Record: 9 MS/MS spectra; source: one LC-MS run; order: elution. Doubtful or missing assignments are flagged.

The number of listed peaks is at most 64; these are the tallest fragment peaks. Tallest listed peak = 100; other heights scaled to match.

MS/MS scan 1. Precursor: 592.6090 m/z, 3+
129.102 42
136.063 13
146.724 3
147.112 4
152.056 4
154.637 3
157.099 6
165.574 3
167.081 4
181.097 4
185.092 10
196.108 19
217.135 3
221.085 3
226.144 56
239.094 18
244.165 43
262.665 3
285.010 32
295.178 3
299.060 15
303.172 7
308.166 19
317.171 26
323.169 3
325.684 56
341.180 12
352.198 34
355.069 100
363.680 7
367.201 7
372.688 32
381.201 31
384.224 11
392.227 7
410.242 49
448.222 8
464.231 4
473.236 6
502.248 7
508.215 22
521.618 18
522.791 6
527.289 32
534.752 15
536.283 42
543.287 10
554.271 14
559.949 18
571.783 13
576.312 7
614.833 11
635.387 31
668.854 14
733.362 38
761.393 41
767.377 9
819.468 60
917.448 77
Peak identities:
129.10,y1-H2O
147.11,y1
157.10,y3-H3PO4²⁺
167.08,internal PS-H2O
185.09,internal PS
244.17,y2
317.17,b7-H3PO4²⁺
323.17,internal PQP
352.20,b4-H3PO4
381.20,b8-H3PO4²⁺
410.24,y4-H3PO4
508.22,y4
522.79,y10-H3PO4²⁺
536.28,b6-H3PO4
559.95,prec-H3PO4³⁺
571.78,y10²⁺
614.83,y12-H3PO4²⁺
635.39,y6-H3PO4
733.36,y6
761.39,b8-H3PO4
819.47,y8-H3PO4
917.45,y8
Ranking:
#1 GS(ph)PKPSPQPSPKPS(ph)PK [very likely]
Elemental formula: C72H120N20O28P2; Backbone bonds with an ion: 6 of 15; Source protein: Leiomodin-1 (LMOD1, P29536); Precursor neutral mass: 1774.805 Da

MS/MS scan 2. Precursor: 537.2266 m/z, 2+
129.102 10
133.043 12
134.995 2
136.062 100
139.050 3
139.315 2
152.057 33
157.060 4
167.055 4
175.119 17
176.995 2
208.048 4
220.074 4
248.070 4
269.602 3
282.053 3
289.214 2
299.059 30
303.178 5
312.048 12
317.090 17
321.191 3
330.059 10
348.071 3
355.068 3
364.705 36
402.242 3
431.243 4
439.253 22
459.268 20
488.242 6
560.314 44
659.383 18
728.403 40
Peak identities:
133.04,a1
175.12,y1
220.07,a2
248.07,b2
303.18,y2
317.09,b3-H3PO4
321.19,y6-H2O²⁺
364.71,y7-H3PO4²⁺
402.24,y3
459.27,y4
488.24,prec-H3PO4²⁺
560.31,y5
659.38,y6
728.40,y7-H3PO4
Ranking:
#1 C(cam)SS(ph)VTGVQR [near certain]
Elemental formula: C38H69N14O18PS; Backbone bonds with an ion: 7 of 8; Source protein: TBC1 domain family member 4 (TBC1D4, O60343); Precursor neutral mass: 1072.439 Da

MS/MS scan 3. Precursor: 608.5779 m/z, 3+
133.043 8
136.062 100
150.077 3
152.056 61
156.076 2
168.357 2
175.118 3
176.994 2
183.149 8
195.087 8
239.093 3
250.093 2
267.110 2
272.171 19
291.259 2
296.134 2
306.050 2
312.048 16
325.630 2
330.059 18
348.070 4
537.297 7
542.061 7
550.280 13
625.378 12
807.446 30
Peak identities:
133.04,imm C(cam)
175.12,y1
195.09,b2
272.17,y2
296.13,b3
807.45,y7-H3PO4
Ranking:
#1 GHTESC(cam)SC(cam)PLQQS(ph)PR [very likely]
Elemental formula: C68H111N24O29PS2; Backbone bonds with an ion: 4 of 14; Source protein: cGMP-specific 3',5'-cyclic phosphodiesterase (PDE5A, O76074); Precursor neutral mass: 1822.712 Da

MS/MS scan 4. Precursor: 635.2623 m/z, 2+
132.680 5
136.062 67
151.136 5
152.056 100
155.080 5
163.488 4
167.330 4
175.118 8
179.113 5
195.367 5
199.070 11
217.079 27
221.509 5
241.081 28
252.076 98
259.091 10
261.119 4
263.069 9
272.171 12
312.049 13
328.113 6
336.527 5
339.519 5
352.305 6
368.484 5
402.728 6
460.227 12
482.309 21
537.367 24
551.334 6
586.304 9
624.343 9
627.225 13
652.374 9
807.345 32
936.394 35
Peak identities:
175.12,y1
199.07,b2-CH4SO
263.07,b2
272.17,y2
482.31,y4
551.33,y5-H3PO4
652.37,y6-H3PO4
Ranking:
#1 M(ox)DGEATS(ph)PLPR [very likely]
Elemental formula: C48H81N14O22PS; Backbone bonds with an ion: 4 of 10; Source protein: Pleckstrin homology-like domain family B member 1 (PHLDB1, Q86UU1); Precursor neutral mass: 1268.510 Da

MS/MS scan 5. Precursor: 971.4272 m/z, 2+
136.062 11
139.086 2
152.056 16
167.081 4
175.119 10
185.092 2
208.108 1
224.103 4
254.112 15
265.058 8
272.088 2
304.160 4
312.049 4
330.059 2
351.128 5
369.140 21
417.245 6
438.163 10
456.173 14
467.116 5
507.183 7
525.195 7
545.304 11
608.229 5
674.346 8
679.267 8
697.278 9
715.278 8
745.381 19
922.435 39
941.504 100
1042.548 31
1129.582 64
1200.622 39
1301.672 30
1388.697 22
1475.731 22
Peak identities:
167.08,b2-H3PO4
175.12,y1
185.09,internal PS
254.11,b3-H3PO4
265.06,b2
304.16,y2
369.14,b4-H3PO4
417.25,y3
456.17,b5-H3PO4
467.12,b4
545.30,y4
674.35,y5
745.38,y6
922.44,prec-H3PO4²⁺
941.50,y8
1042.55,y9
1129.58,y10
1200.62,y11
1301.67,y12
1388.70,y13
1475.73,y14
Ranking:
#1 S(ph)PSDSSTASTPVAEQIER [very likely]
#2 SPS(ph)DSSTASTPVAEQIER [long shot]
Too few site-determining ions to place the modification firmly.
Elemental formula: C75H125N22O36P; Backbone bonds with an ion: 14 of 17; Source protein: Drebrin (DBN1, Q16643); Precursor neutral mass: 1940.840 Da

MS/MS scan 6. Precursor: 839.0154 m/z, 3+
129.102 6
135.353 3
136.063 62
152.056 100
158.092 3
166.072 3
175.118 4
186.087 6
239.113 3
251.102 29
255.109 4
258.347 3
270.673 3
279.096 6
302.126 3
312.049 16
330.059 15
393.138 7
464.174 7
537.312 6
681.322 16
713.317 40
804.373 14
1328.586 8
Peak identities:
158.09,y1-NH3
175.12,y1
251.10,a2
279.10,b2
393.14,b3
464.17,b4
537.31,y4
681.32,y12-CH4SO²⁺
713.32,y12²⁺
804.37,y14-H3PO4²⁺
Ranking:
#1 DYNASASTIS(ph)PPSSM(ox)EEDKFSR [likely]
Precursor neutral mass: 2514.024 Da

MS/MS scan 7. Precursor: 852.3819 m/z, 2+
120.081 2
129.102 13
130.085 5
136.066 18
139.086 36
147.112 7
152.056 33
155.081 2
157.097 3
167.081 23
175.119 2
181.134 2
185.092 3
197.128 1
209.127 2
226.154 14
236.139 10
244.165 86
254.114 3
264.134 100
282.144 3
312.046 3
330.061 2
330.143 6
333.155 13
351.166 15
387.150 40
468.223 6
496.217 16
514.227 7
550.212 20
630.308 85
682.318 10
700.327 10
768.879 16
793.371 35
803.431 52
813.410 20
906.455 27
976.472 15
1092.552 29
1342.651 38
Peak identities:
129.10,y1-H2O
130.09,y1-NH3
147.11,y1
157.10,internal PS-CO
167.08,b2-H3PO4
185.09,internal PS
226.15,y2-H2O
244.17,y2
264.13,b3-H3PO4
282.14,internal PPS
351.17,b4-H3PO4
387.15,internal PSSD
514.23,b5-H3PO4
630.31,y6
700.33,b7-H3PO4
768.88,y14²⁺
793.37,y7
813.41,b8-H3PO4
906.46,y8
976.47,b9-H3PO4
1092.55,y10
1342.65,y12
Ranking:
#1 S(ph)PPSYSVLYPSSDPK [near certain]
Elemental formula: C74H111N16O28P; Backbone bonds with an ion: 8 of 14; Source protein: Synaptopodin (SYNPO, Q8N3V7); Precursor neutral mass: 1702.749 Da

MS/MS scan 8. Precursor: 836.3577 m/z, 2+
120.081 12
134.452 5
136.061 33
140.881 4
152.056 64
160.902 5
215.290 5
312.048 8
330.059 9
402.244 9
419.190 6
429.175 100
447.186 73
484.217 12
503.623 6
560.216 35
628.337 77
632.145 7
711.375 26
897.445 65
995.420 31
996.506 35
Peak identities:
120.08,imm F
402.24,y3
419.19,a4
429.18,b4-H2O
447.19,b4
560.22,b5-H2O
628.34,y5
711.38,y6-H3PO4
897.45,y8-H3PO4
995.42,y8
996.51,y9-H3PO4
Ranking:
#1 (pyro)-QSFTMVADT(ph)PENLR [very likely]
Elemental formula: C68H107N18O27PS; Backbone bonds with an ion: 4 of 13; Source protein: LIM and SH3 domain protein 1 (LASP1, Q14847); Precursor neutral mass: 1670.701 Da

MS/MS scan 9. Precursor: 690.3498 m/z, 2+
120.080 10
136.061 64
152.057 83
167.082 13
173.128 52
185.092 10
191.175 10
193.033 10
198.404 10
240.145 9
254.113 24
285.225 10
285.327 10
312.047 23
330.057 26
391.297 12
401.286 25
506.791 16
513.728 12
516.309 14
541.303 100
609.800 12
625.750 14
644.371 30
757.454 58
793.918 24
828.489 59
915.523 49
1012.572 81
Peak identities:
167.08,internal PS-H2O
173.13,a2
185.09,internal PS
401.29,y3
506.79,y9²⁺
516.31,y4
541.30,y10-H3PO4²⁺
644.37,y5
757.45,y6
828.49,y7
915.52,y8
1012.57,y9
Ranking:
#1 SIS(ph)PSALQDLLR [very likely]
Elemental formula: C56H99N16O22P; Backbone bonds with an ion: 7 of 11; Source protein: CREB-binding protein (CREBBP, Q92793); Precursor neutral mass: 1378.685 Da

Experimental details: Sample origin: Homo sapiens. Sample details: material: cancer cell line. enzyme=trypsin. Instrument = Q Exactive Plus.